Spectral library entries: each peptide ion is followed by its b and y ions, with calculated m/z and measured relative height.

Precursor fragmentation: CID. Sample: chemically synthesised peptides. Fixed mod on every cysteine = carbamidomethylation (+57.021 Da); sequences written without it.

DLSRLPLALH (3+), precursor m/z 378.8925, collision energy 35
156.077 3 y1, 229.118 15 b2, 275.671 18 y5^2+, 293.171 6 b5^2+, 340.198 9 y3,
341.698 6 b6^2+, 398.240 2 b7^2+, 410.264 3 y7^2+, 453.282 100 y4, 472.251 1 b4,
550.335 7 y5, 585.336 4 b5

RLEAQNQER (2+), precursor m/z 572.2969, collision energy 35
175.119 62 y1, 270.192 19 b2, 356.690 6 b6^2+, 373.183 12 y6^2+, 399.235 25 b3,
420.720 6 b7^2+, 432.220 12 y3, 470.272 19 b4, 485.241 6 b8^2+, 494.246 62 y8^2+,
546.263 62 y4, 598.331 38 b5, 674.322 12 y5, 712.374 38 b6, 745.359 62 y6,
840.432 31 b7, 874.401 44 y7, 969.475 100 b8, 987.485 38 y8

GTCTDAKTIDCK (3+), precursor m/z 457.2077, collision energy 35
159.076 6 b2, 307.143 25 y2, 319.107 3 b3, 367.661 2 b7^2+, 418.221 26 y7^2+,
422.170 5 y3, 474.726 2 b9^2+, 475.734 3 y8^2+, 526.258 17 y9^2+, 532.240 11 b10^2+,
535.182 8 b5, 606.219 100 b6, 612.255 3 b11^2+, 636.302 4 y5

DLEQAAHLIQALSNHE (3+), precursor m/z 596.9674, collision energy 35
229.118 5 b2, 285.119 5 y2, 300.143 2 y5^2+, 335.661 3 y6^2+, 358.161 3 b3,
383.180 3 b7^2+, 399.162 37 y3, 439.722 6 b8^2+, 456.233 3 y8^2+, 486.219 98 b4,
496.264 42 b9^2+, 512.775 3 y9^2+, 557.257 4 b5, 560.293 87 b10^2+, 581.304 15 y10^2+,
616.823 8 y11^2+, 628.294 3 b6, 652.354 100 b12^2+, 670.315 31 y6, 695.870 36 b13^2+,
716.371 10 y13^2+, 765.353 3 b7, 780.892 22 y14^2+, 798.374 29 y7, 821.421 14 b15^2+,
878.437 21 b8, 991.521 17 b9, 1119.579 3 b10, 1190.616 5 b11